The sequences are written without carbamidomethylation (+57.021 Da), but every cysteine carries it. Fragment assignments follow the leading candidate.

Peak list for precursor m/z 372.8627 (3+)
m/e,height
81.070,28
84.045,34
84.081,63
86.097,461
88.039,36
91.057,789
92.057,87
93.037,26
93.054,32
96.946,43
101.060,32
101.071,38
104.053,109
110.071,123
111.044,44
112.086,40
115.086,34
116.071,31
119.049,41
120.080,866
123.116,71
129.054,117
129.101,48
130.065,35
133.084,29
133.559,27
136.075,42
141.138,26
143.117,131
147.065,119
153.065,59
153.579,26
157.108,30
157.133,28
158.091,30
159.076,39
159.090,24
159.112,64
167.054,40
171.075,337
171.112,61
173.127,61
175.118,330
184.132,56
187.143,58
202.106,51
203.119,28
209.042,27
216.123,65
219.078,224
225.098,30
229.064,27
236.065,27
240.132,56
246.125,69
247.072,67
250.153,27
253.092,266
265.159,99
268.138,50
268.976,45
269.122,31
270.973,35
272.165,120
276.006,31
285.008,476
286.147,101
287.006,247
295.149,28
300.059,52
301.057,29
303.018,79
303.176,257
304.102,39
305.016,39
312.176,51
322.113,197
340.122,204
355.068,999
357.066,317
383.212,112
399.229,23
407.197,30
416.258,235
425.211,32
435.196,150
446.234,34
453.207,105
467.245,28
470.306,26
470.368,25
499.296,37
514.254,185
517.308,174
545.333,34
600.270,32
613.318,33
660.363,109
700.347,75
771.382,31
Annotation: {"y1": 175.118, "y2": 303.176, "y3": 416.258, "y4": 517.308, "b2": 253.092, "b3": 340.122, "b4": 453.207, "b5": 600.270, "y1-H2O": 157.108, "y1-NH3": 158.091, "y2-NH3": 286.147, "y3-NH3": 399.229, "y4-H2O": 499.296, "y4-H2O^2": 250.153, "b3-H2O": 322.113, "b4-H2O": 435.196, "a1": 88.039, "a2": 225.098, "a4": 425.211, "imm Q-NH3": 84.045, "imm L/I": 86.097, "imm Q": 101.071, "imm H": 110.071, "imm R-NH3": 112.086, "imm F": 120.080}
ID: DHSIFTLQR [high]
Modifications: none
Chemical formula: C49H77N15O15
Precursor mass error: -5.4 ppm
Intensity explained: 36%
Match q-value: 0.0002
Species: Nitrospira moscoviensis
Neutral mass: 1115.566 Da
Residues the ladder does not order: D1-H2

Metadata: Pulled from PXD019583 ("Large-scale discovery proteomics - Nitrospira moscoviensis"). The specimen is from Nitrospira moscoviensis. Sample conditions: run type: fraction series; strain: M-1; genome: NZ_CP011801.1; material: cells; medium: NOB mineral salts medium with nitrite; setting: membrane bioreactor, steady state; extract: soluble protein fraction, high pH reversed-phase fractionated; fraction: high pH fraction 5. Cleaved with trypsin. The spectra were recorded on Q Exactive.